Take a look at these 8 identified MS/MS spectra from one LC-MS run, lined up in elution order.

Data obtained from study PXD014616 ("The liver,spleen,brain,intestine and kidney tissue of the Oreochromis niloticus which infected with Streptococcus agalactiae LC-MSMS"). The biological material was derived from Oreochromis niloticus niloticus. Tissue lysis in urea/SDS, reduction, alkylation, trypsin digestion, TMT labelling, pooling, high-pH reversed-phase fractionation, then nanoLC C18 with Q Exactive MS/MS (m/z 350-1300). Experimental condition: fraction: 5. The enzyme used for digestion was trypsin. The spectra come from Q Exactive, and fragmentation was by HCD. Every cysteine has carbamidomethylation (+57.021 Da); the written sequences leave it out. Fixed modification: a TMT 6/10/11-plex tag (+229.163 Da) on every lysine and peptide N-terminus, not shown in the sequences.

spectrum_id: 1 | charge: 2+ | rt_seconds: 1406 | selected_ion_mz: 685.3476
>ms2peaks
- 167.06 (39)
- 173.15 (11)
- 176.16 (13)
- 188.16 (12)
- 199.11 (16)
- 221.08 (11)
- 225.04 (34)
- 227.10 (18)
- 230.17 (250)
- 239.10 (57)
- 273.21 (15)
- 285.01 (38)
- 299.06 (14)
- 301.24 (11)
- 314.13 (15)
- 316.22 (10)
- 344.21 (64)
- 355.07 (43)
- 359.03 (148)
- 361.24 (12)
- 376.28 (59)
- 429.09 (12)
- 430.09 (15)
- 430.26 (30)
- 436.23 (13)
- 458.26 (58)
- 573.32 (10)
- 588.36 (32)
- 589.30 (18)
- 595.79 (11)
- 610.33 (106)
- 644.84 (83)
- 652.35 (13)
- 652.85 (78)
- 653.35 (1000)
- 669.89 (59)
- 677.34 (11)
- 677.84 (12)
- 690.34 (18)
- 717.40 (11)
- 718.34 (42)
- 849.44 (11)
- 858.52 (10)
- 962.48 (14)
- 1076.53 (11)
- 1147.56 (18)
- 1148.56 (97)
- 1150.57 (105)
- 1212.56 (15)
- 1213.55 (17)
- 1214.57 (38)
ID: NNMEM(ox)EK (very likely)
Peaks accounted for:
y1 376.28
y3 652.35
b1 344.21
b2 458.26
b3 589.30
b4 718.34
y3-CH4SO 588.36
y4-CH4SO 717.40
y6-CH4SO 962.48
a1 316.22
a2 430.26
a4 690.34
precursor-CH4SO²⁺ 653.35
cleaved tag 230.17

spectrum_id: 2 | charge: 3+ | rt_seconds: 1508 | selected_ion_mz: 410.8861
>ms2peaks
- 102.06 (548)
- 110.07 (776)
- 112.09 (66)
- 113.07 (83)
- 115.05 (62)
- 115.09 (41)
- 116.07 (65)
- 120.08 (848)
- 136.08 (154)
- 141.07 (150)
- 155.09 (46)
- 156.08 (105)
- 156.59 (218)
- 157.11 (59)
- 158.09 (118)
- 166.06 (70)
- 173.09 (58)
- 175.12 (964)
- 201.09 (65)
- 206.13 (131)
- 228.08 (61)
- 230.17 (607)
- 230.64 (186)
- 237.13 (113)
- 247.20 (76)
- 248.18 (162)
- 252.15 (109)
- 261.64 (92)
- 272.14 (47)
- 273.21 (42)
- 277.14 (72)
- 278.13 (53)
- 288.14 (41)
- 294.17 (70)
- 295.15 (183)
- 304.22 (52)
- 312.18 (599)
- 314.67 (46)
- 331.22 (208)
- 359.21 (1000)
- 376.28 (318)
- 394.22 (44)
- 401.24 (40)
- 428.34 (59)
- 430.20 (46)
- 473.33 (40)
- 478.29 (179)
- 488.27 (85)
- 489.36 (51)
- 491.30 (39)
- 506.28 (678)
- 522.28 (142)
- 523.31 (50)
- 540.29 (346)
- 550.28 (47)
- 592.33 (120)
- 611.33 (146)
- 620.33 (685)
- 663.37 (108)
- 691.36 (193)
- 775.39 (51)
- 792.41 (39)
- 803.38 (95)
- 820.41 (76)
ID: EFNAEVHR (near certain)
Peaks accounted for:
y1 175.12
y2 312.18
y2²⁺ 156.59
y3²⁺ 206.13
y4 540.29
y5 611.33
b1 359.21
b2 506.28
b3 620.33
b4 691.36
b5 820.41
y1-H2O 157.11
y1-NH3 158.09
y2-H2O 294.17
y2-NH3 295.15
y3-NH3 394.22
y4-H2O 522.28
y4-H2O²⁺ 261.64
b2-H2O 488.27
b5-NH3 803.38
a1 331.22
a2 478.29
a3 592.33
a4 663.37
a5 792.41
internal-AE-CO 173.09
internal-AE 201.09
internal-VH 237.13
immonium E 102.06
immonium H 110.07
immonium R-NH3 112.09
immonium F 120.08
cleaved tag 230.17

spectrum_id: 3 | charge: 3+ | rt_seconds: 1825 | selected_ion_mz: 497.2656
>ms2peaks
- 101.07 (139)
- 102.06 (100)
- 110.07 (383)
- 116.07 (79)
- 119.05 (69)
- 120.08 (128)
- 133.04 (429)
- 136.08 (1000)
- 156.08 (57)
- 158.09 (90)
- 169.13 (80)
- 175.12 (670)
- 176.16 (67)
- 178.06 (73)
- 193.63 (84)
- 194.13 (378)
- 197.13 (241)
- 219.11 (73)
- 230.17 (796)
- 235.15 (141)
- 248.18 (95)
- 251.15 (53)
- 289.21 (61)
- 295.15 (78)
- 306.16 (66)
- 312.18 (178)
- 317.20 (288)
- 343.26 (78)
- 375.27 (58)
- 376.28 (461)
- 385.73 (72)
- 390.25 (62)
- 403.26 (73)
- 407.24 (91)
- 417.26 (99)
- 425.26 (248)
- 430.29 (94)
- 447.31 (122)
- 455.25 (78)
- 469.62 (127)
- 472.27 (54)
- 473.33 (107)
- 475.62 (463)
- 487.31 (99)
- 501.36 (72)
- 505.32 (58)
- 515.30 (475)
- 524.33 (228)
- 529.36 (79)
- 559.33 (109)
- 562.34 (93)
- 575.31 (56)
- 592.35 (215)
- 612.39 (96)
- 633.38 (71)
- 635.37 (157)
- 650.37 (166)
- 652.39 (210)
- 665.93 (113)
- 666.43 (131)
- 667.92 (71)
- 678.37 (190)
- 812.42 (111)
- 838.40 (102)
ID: SPTYCQVIHR (near certain)
Peaks accounted for:
y1 175.12
y2 312.18
y3 425.26
y4 524.33
y5 652.39
y6 812.42
b1 317.20
b3 515.30
b4 678.37
b5 838.40
y1-NH3 158.09
y2-NH3 295.15
y5-NH3 635.37
a1 289.21
a3 487.31
a4 650.37
internal-IH 251.15
immonium Q 101.07
immonium H 110.07
immonium C(cam) 133.04
immonium Y 136.08
cleaved tag 230.17

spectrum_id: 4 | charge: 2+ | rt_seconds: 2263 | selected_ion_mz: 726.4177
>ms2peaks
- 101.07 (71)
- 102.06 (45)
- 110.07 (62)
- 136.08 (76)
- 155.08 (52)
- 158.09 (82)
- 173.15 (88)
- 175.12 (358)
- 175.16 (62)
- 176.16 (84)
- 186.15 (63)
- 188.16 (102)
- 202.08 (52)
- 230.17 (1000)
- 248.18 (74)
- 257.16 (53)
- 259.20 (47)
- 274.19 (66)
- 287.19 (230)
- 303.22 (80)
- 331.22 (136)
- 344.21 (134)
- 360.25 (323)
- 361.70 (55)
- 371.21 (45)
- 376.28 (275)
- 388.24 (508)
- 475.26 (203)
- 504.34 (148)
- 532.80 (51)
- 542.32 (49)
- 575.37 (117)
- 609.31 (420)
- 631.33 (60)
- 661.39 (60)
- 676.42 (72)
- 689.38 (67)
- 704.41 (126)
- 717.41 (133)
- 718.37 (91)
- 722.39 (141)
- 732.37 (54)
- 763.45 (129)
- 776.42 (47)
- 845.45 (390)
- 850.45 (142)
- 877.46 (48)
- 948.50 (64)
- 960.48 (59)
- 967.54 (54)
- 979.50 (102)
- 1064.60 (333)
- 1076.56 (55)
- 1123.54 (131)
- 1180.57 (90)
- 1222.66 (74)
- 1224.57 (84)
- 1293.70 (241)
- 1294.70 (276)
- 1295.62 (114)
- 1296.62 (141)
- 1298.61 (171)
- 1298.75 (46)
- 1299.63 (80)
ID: GTPGFSTAQK (near certain)
Peaks accounted for:
y1 376.28
y2 504.34
y3 575.37
y4 676.42
y5 763.45
y7 967.54
y8 1064.60
y8²⁺ 532.80
b1 287.19
b2 388.24
b4 542.32
b5 689.38
b6 776.42
b7 877.46
b8 948.50
b9 1076.56
a1 259.20
a2 360.25
a5 661.39
precursor-H2O²⁺ 717.41
immonium Q 101.07
cleaved tag 230.17
Probable second peptide in the scan: TYDLQESNVR, 2+, precursor 727.38. Ions: y1 175.12, y2 274.19, y4 475.26, b3 609.31, b4 722.39, y6 732.37, y7 845.45, b5 850.45, y8 960.48, b6 979.50, y9 1123.54, b8 1180.57

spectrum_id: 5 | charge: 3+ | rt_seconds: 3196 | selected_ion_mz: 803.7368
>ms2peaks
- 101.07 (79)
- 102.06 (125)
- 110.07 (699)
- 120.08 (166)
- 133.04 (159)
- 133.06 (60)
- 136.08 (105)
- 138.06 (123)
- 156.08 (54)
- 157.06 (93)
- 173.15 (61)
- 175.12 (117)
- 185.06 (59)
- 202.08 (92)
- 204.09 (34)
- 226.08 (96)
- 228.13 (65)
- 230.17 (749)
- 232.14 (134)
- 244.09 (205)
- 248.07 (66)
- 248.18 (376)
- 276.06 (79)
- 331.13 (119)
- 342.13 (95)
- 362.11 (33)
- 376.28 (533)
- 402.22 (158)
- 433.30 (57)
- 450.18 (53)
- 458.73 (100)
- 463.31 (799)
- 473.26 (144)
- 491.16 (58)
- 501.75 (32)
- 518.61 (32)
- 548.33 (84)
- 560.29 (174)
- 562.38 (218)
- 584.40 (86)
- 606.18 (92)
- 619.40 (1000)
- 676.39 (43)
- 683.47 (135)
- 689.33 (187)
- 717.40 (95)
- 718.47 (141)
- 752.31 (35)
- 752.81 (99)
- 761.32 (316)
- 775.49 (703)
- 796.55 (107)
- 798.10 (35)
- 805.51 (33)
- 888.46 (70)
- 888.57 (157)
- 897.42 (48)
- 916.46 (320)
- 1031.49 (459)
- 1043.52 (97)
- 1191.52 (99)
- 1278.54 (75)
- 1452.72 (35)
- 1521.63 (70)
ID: GDASENLDCSNEIGVGVSK (near certain)
Peaks accounted for:
y1 376.28
y2 463.31
y3 562.38
y4 619.40
y5 718.47
y6 775.49
y7 888.57
b2 402.22
b3 473.26
b4 560.29
b5 689.33
b7 916.46
b8 1031.49
b9 1191.52
b10 1278.54
b12 1521.63
a7 888.46
internal-SN 202.08
internal-EN-H2O 226.08
internal-NL 228.13
internal-EN 244.09
internal-CS 248.07
internal-DC 276.06
internal-SEN 331.13
internal-CSN 362.11
internal-CSNE 491.16
immonium E 102.06
immonium C(cam) 133.04
cleaved tag 230.17

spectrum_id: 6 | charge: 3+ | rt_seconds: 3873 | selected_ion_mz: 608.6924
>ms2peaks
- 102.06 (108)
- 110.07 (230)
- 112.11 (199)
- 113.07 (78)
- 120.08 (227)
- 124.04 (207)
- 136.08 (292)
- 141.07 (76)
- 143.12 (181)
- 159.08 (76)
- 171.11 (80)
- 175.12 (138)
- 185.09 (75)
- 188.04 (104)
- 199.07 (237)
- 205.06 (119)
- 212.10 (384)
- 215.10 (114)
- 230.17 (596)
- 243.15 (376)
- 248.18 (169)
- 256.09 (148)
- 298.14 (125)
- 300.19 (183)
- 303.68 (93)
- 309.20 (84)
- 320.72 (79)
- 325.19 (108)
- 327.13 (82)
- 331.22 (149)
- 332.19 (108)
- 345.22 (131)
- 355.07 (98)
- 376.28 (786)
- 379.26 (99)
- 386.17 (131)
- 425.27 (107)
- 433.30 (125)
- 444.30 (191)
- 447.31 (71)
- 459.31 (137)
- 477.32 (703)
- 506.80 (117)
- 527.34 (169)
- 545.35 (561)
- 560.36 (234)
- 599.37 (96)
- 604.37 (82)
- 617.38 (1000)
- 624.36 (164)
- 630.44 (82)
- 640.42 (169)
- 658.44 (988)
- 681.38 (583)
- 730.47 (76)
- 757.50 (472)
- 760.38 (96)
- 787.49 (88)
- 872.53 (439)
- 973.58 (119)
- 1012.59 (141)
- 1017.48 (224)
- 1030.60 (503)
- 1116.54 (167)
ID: TLTLVDTGIGM(ox)TK (near certain)
Peaks accounted for:
y1 376.28
y2 477.32
y3 624.36
y4 681.38
b1 331.22
b2 444.30
b3 545.35
b4 658.44
b5 757.50
b6 872.53
b7 973.58
b8 1030.60
y2-H2O 459.31
y3-CH4SO 560.36
y3-H2O²⁺ 303.68
y4-CH4SO 617.38
y4-H2O²⁺ 332.19
y5-CH4SO 730.47
y6-CH4SO 787.49
b3-H2O 527.34
b4-H2O 640.42
b8-H2O 1012.59
a4 630.44
internal-TG-H2O 141.07
internal-GI-CO 143.12
internal-TG 159.08
internal-GI 171.11
internal-GM(ox) 205.06
internal-VD 215.10
cleaved tag 230.17

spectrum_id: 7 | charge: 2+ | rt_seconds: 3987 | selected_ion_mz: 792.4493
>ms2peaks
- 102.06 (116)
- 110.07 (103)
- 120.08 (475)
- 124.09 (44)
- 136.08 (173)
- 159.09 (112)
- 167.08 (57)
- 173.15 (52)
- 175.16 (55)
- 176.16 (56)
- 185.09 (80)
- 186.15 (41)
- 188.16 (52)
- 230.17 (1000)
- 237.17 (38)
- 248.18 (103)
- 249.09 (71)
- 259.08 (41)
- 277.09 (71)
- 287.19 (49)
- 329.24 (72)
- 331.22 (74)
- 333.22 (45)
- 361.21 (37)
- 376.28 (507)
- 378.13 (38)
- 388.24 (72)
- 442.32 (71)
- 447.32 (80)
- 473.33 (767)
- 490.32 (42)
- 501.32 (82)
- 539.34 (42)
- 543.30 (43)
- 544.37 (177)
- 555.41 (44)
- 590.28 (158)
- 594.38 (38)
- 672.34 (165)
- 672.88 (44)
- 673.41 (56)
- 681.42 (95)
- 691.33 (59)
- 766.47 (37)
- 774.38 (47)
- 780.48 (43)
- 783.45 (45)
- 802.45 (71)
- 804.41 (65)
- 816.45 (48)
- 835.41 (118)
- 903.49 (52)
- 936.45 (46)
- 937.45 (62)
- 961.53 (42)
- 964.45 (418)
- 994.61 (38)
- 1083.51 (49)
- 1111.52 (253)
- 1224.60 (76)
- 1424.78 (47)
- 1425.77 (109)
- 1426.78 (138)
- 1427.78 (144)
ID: MNDTLVSFAK (near certain)
Peaks accounted for:
y1 376.28
y2 447.32
y3 594.38
y4 681.42
y5 780.48
y7 994.61
b1 361.21
b3 590.28
b4 691.33
b5 804.41
b6 903.49
a1 333.22
precursor-H2O²⁺ 783.45
immonium F 120.08
cleaved tag 230.17

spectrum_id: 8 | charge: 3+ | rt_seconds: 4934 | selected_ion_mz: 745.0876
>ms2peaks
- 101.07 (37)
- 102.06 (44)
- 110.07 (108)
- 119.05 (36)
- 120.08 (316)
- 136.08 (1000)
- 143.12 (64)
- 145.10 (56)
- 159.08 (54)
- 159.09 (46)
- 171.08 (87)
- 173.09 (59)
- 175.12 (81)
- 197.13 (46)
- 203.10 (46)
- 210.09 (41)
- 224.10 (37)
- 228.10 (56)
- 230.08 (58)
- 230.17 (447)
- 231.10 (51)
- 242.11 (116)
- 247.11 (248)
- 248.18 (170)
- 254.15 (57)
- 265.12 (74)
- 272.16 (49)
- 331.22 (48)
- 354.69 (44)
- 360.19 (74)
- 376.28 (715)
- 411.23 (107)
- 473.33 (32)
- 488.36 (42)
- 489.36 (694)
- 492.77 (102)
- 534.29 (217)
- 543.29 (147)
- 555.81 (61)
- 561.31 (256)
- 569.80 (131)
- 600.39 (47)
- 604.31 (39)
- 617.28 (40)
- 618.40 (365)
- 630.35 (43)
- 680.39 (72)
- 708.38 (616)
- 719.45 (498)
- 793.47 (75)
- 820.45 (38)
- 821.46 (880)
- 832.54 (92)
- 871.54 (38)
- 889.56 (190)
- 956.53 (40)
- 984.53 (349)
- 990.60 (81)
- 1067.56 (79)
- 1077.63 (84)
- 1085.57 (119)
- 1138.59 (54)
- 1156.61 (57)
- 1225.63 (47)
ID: TTEFLYTASTGLTELK (near certain)
Peaks accounted for:
y1 376.28
y2 489.36
y3 618.40
y4 719.45
y5 832.54
y6 889.56
y7 990.60
y8 1077.63
b1 331.22
b3 561.31
b4 708.38
b5 821.46
b6 984.53
b7 1085.57
b8 1156.61
y3-H2O 600.39
y6-H2O 871.54
b7-H2O 1067.56
b8-H2O 1138.59
b9-H2O 1225.63
a4 680.39
a5 793.47
a6 956.53
internal-TA-CO 145.10
internal-AS 159.08
internal-TA 173.09
internal-TE-CO 203.10
internal-TE 231.10
internal-YT-H2O 247.11
internal-TGL-H2O 254.15
internal-YT 265.12
internal-TGL 272.16
immonium E 102.06
immonium F 120.08
immonium Y 136.08
cleaved tag 230.17